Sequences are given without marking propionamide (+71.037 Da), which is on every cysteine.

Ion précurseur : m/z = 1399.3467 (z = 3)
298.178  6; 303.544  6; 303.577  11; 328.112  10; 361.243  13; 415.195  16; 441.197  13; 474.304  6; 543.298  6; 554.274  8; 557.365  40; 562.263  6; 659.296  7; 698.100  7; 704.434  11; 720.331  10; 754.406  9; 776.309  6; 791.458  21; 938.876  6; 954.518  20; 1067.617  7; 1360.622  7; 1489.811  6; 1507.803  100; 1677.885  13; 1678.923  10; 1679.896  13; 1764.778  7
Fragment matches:
- 361.243: y3
- 557.365: y5
- 704.434: y6
- 791.458: y7
- 954.518: y8
- 1067.617: y9
- 1507.803: y13
- 754.406: y13++
- 1677.885: y15
- 415.195: b3
- 562.263: b4
- 720.331: b6
- 1489.811: y13-H2O
- 1360.622: b12-H2O
- 1764.778: b16-H2O
- 328.112: PDD internal
- 441.197: IPDD internal
- 659.296: PEGEFV internal
Assignment: DIWFGTPEGEFVSM[+15.9949]GIISDGNSYGIPDDLLYSFPVTIK
Certainty: 90%
Mods: oxidation on M14
Chemical formula: C194H283N41O61S
Theoretical neutral mass: 4195.0024 Da
Precursor mass error: +3.8 ppm
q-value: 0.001
Organism: Bos taurus
Residues the ladder does not order: D1-W3, G5-T6, P7-Y23, G24-I25, P26-L29, P34-V35, T36-K38

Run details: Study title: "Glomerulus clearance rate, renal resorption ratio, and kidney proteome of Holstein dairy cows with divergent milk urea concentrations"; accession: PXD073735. This sample is of Bos taurus origin. Protein cleavage by trypsin. Data acquired on Q Exactive HF.